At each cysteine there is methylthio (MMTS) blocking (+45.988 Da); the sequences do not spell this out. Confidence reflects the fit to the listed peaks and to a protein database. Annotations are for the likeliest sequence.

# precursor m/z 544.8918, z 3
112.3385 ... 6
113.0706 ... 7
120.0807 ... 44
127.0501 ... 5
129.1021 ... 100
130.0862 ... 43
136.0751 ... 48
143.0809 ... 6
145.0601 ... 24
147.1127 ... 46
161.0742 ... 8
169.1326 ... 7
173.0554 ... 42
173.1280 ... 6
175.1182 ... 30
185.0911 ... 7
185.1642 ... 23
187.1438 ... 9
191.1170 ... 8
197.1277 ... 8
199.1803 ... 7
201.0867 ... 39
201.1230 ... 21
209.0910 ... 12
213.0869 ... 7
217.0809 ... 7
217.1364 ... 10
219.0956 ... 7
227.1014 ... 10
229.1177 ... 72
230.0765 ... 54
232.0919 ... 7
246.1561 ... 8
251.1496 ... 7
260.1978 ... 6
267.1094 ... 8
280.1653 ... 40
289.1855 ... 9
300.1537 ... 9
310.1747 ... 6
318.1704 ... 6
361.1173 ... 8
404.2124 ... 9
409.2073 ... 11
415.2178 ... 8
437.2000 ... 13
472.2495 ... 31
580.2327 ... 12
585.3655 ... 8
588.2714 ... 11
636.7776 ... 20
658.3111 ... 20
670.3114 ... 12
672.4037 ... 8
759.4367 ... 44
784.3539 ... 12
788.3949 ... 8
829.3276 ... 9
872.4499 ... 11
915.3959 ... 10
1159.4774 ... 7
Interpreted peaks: 129.1021 y1-H2O; 130.0862 y1-NH3; 145.0601 a2; 147.1127 y1; 173.0554 b2; 201.1230 y2-NH3; 230.0765 b3; 289.1855 y3; 361.1173 b4; 404.2124 y4; 580.2327 y10++; 636.7776 y11++; 670.3114 y6; 784.3539 y7; 915.3959 y8; 1159.4774 y10
Candidates, best first:
1. DGGMLDEMNHEDAAK | 0.99
Modifications: none | Mass error: -1.2 ppm | Intensity explained: 39% | From protein: Signal recognition particle receptor subunit alpha homolog (SRP101, P32916) | Position in protein: 213-227 | Precursor neutral mass: 1631.654 Da

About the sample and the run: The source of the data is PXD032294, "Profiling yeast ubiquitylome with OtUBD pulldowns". Species sampled: Saccharomyces cerevisiae. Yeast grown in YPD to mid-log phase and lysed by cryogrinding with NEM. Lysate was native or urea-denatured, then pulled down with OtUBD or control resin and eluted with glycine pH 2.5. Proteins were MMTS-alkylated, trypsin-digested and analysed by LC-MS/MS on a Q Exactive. The sample: material: whole cell lysate, affinity pulldown eluate; medium: YPD; time: mid-exponential phase. Protease: trypsin. What were the spectra measured on? Q Exactive.